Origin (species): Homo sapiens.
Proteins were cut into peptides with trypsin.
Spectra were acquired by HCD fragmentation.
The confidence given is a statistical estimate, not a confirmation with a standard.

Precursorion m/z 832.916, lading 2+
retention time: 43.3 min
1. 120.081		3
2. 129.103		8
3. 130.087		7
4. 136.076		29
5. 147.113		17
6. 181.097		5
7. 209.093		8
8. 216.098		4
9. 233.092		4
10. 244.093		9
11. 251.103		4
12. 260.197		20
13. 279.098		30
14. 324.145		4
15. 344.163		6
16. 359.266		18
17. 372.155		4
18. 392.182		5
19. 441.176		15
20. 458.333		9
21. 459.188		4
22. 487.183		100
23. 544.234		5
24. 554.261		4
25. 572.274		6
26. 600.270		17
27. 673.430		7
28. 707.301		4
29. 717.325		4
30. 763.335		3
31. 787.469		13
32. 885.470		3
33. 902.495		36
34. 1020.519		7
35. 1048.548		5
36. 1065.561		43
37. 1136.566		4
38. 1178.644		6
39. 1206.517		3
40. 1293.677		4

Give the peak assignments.
129.103 -> y1-18, 130.087 -> y1-17, 136.076 -> Y immonium, 147.113 -> y1, 181.097 -> a2, 209.093 -> b2, 216.098 -> internal SQ, 251.103 -> internal YD-28, 260.197 -> y2, 279.098 -> internal YD, 344.163 -> a3, 359.266 -> y3, 372.155 -> b3, 392.182 -> internal YDL, 458.333 -> y4, 459.188 -> a4, 487.183 -> b4, 572.274 -> a5, 600.270 -> b5, 673.430 -> y6, 763.335 -> b6, 787.469 -> y7, 885.470 -> y8-17, 902.495 -> y8, 1065.561 -> y9, 1178.644 -> y10, 1293.677 -> y11

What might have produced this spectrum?
(pyro)-QPYDLYDNSQVVLK
Confidence in the match: near certain, 99%
Lower-ranked matches: n/a